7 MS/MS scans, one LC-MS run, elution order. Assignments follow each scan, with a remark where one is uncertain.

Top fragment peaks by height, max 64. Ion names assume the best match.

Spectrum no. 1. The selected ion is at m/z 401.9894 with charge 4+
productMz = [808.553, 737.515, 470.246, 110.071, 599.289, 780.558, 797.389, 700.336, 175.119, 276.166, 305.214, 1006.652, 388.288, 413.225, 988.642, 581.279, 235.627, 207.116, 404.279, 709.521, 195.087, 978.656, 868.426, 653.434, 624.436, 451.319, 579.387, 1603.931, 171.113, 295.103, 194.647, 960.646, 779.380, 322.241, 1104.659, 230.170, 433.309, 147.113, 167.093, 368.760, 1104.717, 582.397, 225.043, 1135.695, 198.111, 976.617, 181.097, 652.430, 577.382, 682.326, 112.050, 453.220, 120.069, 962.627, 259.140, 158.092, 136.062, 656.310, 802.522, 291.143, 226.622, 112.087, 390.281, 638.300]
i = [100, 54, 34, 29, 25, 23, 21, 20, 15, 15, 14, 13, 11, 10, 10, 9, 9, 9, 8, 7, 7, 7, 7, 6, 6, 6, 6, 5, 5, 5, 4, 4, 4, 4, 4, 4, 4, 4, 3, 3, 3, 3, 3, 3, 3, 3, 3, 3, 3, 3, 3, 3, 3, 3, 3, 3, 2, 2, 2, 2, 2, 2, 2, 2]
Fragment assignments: y1 +R at 175.119; y2 +T at 276.166; y3 +H at 413.225; y3^2 at 207.116; y4 +G at 470.246; y4^2 at 235.627; y5 +E at 599.289; y6 +T at 700.336; y7 +P at 797.389; y8 +A at 868.426; b1 +(tmtpro)-K(tmtpro) at 737.515; b2 +A at 808.553; b4 +PT at 1006.652; b5 +E at 1135.695; y1-17 at 158.092; y2-17 at 259.140; y3-18^2 at 198.111; y4-17 at 453.220; y4-18^2 at 226.622; y5-18 at 581.279; y5-18^2 at 291.143; y6-18 at 682.326; y7-18 at 779.380; b4-18 at 988.642; a1 at 709.521; a2 at 780.558; a4 at 978.656; int GH-28 at 167.093; int GH at 195.087; imm(H) at 110.071; imm(R-17) at 112.087; tag ion at 305.214
Peptide call: (tmtpro)-K(tmtpro)APTEGHTR [very high]
PTMs: a TMTpro tag on the N-terminus and a TMTpro tag on K1
Precursor error: -0.4 ppm
Explained intensity: 78%
Organism: Rattus norvegicus

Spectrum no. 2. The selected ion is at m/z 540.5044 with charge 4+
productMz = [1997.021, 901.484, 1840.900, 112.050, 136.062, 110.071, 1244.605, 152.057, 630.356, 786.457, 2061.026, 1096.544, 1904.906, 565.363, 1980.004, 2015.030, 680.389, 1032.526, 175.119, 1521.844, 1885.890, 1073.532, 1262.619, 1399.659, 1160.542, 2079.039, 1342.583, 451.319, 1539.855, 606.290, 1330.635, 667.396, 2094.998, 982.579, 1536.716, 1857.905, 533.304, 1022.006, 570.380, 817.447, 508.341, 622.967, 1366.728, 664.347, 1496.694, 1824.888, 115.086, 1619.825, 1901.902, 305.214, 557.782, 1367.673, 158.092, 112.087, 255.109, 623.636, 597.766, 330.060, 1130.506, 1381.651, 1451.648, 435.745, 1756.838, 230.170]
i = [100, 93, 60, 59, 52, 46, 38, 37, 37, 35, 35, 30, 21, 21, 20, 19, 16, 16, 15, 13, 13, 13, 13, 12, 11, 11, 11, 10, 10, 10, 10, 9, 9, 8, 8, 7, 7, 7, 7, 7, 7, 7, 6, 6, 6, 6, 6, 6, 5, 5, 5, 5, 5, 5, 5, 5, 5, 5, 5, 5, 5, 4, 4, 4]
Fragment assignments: y1 +R at 175.119; y5 at 533.304; y6 +P at 630.356; y7 +R at 786.457; y8 +D at 901.484; y1-17 at 158.092; y13-64 at 1330.635; b3-98 at 667.396; b8-98 at 1160.542; a2 at 570.380; imm(H) at 110.071; imm(R-17) at 112.087; tag ion at 305.214
Peptide call: (tmtpro)-RHS(ph)SGSM(ox)DDRPSISAR [low]; alternatively (tmtpro)-RHSSGS(ph)M(ox)DDRPSISAR [very low]; alternatively (tmtpro)-RHSS(ph)GSM(ox)DDRPSISAR [very low]

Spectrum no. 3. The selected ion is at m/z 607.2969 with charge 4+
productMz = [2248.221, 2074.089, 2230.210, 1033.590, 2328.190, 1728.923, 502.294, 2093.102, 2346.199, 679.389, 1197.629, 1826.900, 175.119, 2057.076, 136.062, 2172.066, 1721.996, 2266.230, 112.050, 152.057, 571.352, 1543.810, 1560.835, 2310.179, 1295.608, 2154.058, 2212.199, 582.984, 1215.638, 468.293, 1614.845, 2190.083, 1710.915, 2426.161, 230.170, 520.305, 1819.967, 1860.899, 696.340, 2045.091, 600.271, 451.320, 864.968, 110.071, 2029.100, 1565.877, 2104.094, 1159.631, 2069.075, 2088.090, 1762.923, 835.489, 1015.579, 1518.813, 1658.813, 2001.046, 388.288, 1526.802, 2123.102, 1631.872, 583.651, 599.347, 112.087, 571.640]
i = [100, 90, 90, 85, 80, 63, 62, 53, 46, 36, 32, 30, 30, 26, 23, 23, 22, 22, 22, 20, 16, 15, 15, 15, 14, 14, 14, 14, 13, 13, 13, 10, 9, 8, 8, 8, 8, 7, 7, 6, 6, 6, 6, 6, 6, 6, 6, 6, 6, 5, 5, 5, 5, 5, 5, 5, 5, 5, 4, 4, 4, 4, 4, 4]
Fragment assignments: y1 +R at 175.119; y4 +PPV at 468.293; y6 +PN at 679.389; y7 +R at 835.489; y9 +PT at 1033.590; y15 at 1658.813; y17 +PA at 1826.900; b3 +(tmtpro)-GGT(ph) at 600.271; y9-18 at 1015.579; y11-98 at 1159.631; y15-98 at 1560.835; y16-98 at 1631.872; y17-98 at 1728.923; y17-98^2 at 864.968; b3-98 at 502.294; b4-98 at 599.347; b11-98 at 1295.608; b16-98 at 1860.899; prec at 2426.161; imm(R-17) at 112.087
Peptide call: (tmtpro)-GGT(ph)PAGSTRGS(ph)PTRPNPPVR [moderate]; alternatively (tmtpro)-GGT(ph)PAGS(ph)TRGSPTRPNPPVR [very low]
Organism: Rattus norvegicus

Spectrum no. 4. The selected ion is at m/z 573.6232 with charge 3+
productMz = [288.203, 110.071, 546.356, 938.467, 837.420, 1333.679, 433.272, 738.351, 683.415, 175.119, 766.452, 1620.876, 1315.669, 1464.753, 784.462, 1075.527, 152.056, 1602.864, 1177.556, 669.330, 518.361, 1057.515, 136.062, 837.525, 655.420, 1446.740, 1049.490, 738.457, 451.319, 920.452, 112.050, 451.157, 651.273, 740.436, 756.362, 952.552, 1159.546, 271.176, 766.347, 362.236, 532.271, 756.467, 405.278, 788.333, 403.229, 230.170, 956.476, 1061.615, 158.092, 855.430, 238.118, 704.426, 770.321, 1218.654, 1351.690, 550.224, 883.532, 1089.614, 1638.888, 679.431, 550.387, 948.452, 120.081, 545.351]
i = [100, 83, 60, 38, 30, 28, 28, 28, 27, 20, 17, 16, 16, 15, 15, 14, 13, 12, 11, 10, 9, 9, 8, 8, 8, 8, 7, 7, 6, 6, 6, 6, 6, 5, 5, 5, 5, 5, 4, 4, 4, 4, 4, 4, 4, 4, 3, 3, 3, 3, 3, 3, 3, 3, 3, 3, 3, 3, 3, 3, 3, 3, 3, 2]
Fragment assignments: y1 +R at 175.119; y2 +I at 288.203; y3 +D at 403.229; y4 +E at 532.271; y5 +H at 669.330; b1 +(tmtpro)-G at 362.236; b2 +A at 433.272; b3 +L at 546.356; b4 +H at 683.415; b5 +T at 784.462; b6 +V at 883.532; y1-17 at 158.092; y2-17 at 271.176; y6-98 at 738.351; y7-98 at 837.420; y8-98 at 938.467; y9-98 at 1075.527; b5-18 at 766.452; b7-98 at 952.552; b8-98 at 1089.614; b9-98 at 1218.654; b10-98 at 1333.679; a2 at 405.278; a3 at 518.361; a4 at 655.420; a5 at 756.467; imm(H) at 110.071
Peptide call: (tmtpro)-GALHTVS(ph)HEDIR [very high]
PTMs: a TMTpro tag on the N-terminus and phosphorylation on S7
Precursor error: +0.3 ppm
Explained intensity: 71%

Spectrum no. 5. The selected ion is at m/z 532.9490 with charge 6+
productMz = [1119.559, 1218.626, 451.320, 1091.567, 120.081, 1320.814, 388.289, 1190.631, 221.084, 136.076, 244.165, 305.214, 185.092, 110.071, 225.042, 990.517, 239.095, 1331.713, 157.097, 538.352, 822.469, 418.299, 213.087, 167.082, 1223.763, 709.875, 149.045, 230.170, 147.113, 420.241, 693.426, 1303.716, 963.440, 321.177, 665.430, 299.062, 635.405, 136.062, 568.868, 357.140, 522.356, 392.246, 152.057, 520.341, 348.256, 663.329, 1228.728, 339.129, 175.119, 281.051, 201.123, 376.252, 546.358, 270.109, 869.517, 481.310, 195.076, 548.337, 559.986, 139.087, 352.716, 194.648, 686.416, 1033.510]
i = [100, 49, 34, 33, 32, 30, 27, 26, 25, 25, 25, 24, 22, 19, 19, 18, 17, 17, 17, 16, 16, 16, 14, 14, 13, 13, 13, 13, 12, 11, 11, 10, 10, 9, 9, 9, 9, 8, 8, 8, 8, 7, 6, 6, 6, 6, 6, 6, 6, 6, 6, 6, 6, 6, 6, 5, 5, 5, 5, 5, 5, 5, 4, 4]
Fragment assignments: y1 +K(tmtpro) at 451.320; y2 +S at 538.352; y3 +P at 635.405; b1 +(tmtpro)-S at 392.246; b6 at 990.517; b7 +E at 1119.559; b8 +V at 1218.626; b9 +L at 1331.713; b10^2 +S at 709.875; y2-18 at 520.341; y4-98^2 at 352.716; y5-98^2 at 568.868; y6-98 at 1223.763; y6-18 at 1303.716; y7-98 at 1320.814; a7 at 1091.567; a8 at 1190.631; int PDG at 270.109; int SPDG at 357.140; tag ion at 305.214
Peptide call: (tmtpro)-SPDRTEEVLSPDGSPSK(tmtpro)S(ph)PSK(tmtpro) [high]
PTMs: a TMTpro tag on the N-terminus, a TMTpro tag on K17, phosphorylation on S18 and a TMTpro tag on K21
Precursor error: -0.9 ppm
Explained intensity: 46%
Organism: Rattus norvegicus

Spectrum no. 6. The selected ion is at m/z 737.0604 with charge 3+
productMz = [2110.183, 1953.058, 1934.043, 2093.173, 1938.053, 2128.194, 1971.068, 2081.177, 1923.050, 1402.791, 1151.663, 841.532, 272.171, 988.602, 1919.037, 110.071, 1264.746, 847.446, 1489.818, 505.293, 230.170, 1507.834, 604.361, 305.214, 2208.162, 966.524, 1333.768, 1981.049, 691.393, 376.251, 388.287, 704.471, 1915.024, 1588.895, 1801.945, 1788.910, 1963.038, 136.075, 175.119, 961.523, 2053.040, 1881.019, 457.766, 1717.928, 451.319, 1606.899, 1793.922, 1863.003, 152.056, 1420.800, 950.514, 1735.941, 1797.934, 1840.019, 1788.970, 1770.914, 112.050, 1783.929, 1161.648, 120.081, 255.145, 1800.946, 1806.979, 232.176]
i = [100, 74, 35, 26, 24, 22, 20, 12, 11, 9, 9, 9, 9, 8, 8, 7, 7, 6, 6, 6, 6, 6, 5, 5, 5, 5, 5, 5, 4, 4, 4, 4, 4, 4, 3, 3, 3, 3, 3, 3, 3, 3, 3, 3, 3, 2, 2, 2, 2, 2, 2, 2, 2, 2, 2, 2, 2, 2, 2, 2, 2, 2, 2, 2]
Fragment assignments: y1 +R at 175.119; y2 +P at 272.171; y3 +K(tmtpro) at 704.471; y4 +H at 841.532; y5 +F at 988.602; y6 +Y at 1151.663; y7 +I at 1264.746; b1 +(tmtpro)-A at 376.251; b2 +E at 505.293; b3 +V at 604.361; b4 +S at 691.393; y2-17 at 255.145; y8-98 at 1333.768; y9-98 at 1420.800; y10-98 at 1507.834; y11-98 at 1606.899; y12-98 at 1735.941; b6-98 at 847.446; b11-98 at 1840.019; imm(H) at 110.071; imm(F) at 120.081; imm(Y) at 136.075; tag ion at 305.214
Peptide call: (tmtpro)-AEVSSS(ph)IYFHK(tmtpro)PR [high]; alternatively (tmtpro)-AEVSS(ph)SIYFHK(tmtpro)PR [very low]
PTMs: a TMTpro tag on the N-terminus, phosphorylation on S6 and a TMTpro tag on K11
Precursor error: +0.2 ppm
Explained intensity: 21%
Organism: Rattus norvegicus

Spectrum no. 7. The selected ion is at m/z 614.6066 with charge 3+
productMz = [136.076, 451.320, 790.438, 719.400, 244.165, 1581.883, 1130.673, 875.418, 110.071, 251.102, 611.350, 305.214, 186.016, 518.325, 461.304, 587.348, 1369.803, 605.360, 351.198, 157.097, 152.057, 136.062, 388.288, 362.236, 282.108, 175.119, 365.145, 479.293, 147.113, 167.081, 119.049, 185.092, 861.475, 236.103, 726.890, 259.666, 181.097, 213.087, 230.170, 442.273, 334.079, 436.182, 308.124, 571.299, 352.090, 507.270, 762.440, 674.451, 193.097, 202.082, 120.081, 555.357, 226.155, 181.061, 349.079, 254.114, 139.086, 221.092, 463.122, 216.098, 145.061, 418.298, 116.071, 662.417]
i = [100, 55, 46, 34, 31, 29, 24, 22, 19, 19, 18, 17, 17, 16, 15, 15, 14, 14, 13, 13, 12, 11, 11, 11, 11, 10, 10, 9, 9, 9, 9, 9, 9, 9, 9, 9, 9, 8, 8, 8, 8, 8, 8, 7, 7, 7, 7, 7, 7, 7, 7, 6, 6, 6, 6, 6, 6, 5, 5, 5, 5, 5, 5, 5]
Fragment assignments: y1 +S(ph) at 186.016; y2 +Y at 349.079; y4 +GG at 463.122; b1 +(tmtpro)-G at 362.236; b2 +V at 461.304; b3 +G at 518.325; b4 +S at 605.360; b5 +N at 719.400; b6 +A at 790.438; b7 +A at 861.475; y2-98 at 251.102; y3-98 at 308.124; y4-98 at 365.145; y5-98 at 436.182; b4-18 at 587.348; a6 at 762.440; imm(Y) at 136.076; tag ion at 305.214
Peptide call: (tmtpro)-GVGSNAATSQMAGGYS(ph) [very high]
PTMs: a TMTpro tag on the N-terminus and phosphorylation on S16
Precursor error: -0.4 ppm
Explained intensity: 41%
Organism: Rattus norvegicus

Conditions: Source organism: Rattus norvegicus. Experimental condition: material: hippocampus; time: young adult (8 weeks old at start); extract: phosphopeptide enrichment; tmt mix: ethanol gavage and water gavage rats; fraction: 10. Digestion enzyme: trypsin. The measurements were made on Q Exactive HF.